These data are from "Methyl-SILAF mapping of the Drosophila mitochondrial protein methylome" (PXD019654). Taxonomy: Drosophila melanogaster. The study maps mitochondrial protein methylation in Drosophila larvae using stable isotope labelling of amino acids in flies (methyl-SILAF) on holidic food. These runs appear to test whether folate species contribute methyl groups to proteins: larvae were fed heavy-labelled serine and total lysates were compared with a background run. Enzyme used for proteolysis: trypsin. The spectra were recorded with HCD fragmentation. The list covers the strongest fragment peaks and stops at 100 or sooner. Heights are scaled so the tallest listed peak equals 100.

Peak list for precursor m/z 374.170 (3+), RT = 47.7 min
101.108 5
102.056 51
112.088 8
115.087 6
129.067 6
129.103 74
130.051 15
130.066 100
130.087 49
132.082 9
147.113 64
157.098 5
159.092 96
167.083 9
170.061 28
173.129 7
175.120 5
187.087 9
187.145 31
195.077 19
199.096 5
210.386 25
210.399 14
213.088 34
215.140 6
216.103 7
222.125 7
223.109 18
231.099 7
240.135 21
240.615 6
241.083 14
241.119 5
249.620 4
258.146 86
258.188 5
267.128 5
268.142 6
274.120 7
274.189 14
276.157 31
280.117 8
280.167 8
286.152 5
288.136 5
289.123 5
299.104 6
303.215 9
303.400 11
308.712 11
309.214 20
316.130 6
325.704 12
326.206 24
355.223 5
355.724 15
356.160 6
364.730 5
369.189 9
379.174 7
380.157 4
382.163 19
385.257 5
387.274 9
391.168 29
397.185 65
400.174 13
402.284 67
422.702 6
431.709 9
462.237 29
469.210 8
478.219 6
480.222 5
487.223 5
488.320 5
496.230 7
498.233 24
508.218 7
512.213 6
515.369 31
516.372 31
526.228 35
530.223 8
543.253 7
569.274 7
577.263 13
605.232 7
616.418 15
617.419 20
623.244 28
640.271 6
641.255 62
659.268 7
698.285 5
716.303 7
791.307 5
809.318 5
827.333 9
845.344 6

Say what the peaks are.
147.11: y1 +K
276.16: y2 +E
462.24: y3 +W
577.26: y4 +D
431.71: y6 2+ +RE
496.23: y7 2+ +E
659.27: b5
845.34: b6 +W
129.10: y1-H2O
130.09: y1-NH3
258.15: y2-H2O
223.11: y3-NH3 2+
422.70: y6-H2O 2+
487.22: y7-H2O 2+
241.08: b2-H2O
397.19: b3-H2O
199.10: b3-H2O 2+
526.23: b4-H2O
641.26: b5-H2O
827.33: b6-H2O
102.06: a1
231.10: a2
268.14: int ER-H2O
286.15: int ER
288.14: int WE-CO
316.13: int WE
530.22: int ERED
101.11: immonium K
112.09: immonium R-NH3
159.09: immonium W

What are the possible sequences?
EEREDWEK - 0.99

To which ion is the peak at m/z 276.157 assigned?
The identity of the m/z 276.157 peak is y2: the last 2 residues (EK), charge 1+.

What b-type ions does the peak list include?
b5 and b6.

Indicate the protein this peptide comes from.
Cytochrome b-c1 complex subunit 7 (UQCR-14, Q9VXI6), residues 102 to 109.